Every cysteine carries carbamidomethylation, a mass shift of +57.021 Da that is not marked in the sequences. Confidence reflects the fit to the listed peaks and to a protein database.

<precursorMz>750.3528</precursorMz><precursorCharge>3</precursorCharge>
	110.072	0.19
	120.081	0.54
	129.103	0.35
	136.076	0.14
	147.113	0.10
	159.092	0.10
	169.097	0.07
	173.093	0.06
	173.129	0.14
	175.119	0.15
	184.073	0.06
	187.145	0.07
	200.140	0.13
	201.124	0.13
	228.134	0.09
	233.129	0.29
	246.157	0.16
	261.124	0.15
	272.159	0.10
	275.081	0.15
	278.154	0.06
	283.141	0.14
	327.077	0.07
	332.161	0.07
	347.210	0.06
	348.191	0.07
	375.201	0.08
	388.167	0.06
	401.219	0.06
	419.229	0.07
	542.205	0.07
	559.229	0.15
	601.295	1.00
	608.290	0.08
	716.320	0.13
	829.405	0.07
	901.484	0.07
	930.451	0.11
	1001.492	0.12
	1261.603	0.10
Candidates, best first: {"CNLGNPANFPYATIDPEEAR": 0.90}
Modifications: only the fixed ones
Molecular formula: C97H145N27O33S
Monoisotopic mass: 2248.0219 Da
Bond coverage: 12 of 19
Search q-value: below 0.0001
Protein match: Obg-like ATPase 1 (NCU02044, Q7SF34)
Position in protein: 43-62
Precursor neutral mass: 2248.037 Da
Interpreted peaks: 175.119: y1 | 246.157: y2 | 375.201: y3 | 601.295: y5 | 716.320: y6 | 829.405: y7 | 930.451: y8 | 1001.492: y9 | 1261.603: y11 | 275.081: b2 | 388.167: b3 | 559.229: b5 | 542.205: b5-NH3 | 169.097: internal-PA | 173.093: internal-AT | 200.140: internal-NL-CO | 228.134: internal-NL | 233.129: internal-PY-CO | 261.124: internal-PY | 283.141: internal-NPA | 332.161: internal-PYA | 120.081: imm F | 136.076: imm Y

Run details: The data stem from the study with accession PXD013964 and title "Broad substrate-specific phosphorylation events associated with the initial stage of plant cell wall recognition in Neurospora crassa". Organism(s): Neurospora crassa. Sample details: strain: FGSC 2489; genotype: wild type; medium: Vogel's salts, pre-grown on 2% sucrose; treatment: D-galacturonic acid + L-rhamnose; dose: 1 mM each; time: 2 minute. Peptides were produced with trypsin as the protease. Which instrument? Q Exactive.